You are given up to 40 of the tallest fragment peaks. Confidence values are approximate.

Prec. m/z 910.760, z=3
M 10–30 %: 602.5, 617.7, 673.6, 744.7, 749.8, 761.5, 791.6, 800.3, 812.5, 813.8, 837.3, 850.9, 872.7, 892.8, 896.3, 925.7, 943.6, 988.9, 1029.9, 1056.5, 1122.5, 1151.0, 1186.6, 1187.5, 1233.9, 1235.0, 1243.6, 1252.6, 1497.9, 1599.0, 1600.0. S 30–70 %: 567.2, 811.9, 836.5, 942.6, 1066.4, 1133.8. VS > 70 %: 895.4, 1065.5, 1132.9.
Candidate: NIMENPGWYTQYTPYQAEIAQGR, 90%
Formula: C122H176N32O38S
Monoisotopic mass: 2729.2544 Da
Share of listed intensity explained: 69%
Cleavages seen: 10 of 22
Precursor neutral mass: 2729.258 Da
Marked peaks: {"567.2": "y_10^2+", "602.5": "b_5", "617.7": "y_11^2+", "673.6": "y_6", "744.7": "y_7", "749.8": "b_12^2+", "800.3": "b_13^2+", "813.8": "y_14^2+", "872.7": "y_8", "895.4": "y_15^2+", "925.7": "b_8-NH3", "942.6": "b_8", "943.6": "b_8 isotope", "1029.9": "b_17^2+", "1056.5": "y_18-H2O^2+", "1065.5": "y_18^2+", "1122.5": "y_19^2+", "1132.9": "y_10", "1133.8": "y_10 isotope", "1151.0": "b_19^2+", "1233.9": "y_11", "1235.0": "y_11 isotope", "1497.9": "b_12", "1599.0": "b_13", "1600.0": "b_13 isotope"}

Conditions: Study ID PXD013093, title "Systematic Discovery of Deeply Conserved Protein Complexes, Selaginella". The sample was taken from Selaginella moellendorffii. Experimental condition: run type: fraction series; material: green tissue; extract: native protein extract, size exclusion chromatography; fraction: SEC fraction 23. The peptides result from digestion with trypsin. Acquisition was done on Orbitrap Fusion Lumos. MS2 resolution: low (0.5 m/z tolerance).